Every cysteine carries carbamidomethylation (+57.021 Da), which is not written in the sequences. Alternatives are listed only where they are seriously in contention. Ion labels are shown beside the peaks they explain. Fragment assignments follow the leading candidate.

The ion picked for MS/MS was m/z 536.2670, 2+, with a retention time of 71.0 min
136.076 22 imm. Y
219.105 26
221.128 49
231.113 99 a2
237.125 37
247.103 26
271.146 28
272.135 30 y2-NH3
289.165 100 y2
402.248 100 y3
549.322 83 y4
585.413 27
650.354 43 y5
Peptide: (-17.03)-QFYTFLNR (99%)
Mods: cyclisation to pyroglutamate on the N-terminus | Calculated mass: 1070.5185 Da | Matched intensity: 71% | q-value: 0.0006 | Order taken from the database: Q1-Y3, N7-R8

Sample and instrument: Cleavage enzyme: trypsin. Spectra were acquired on timsTOF HT.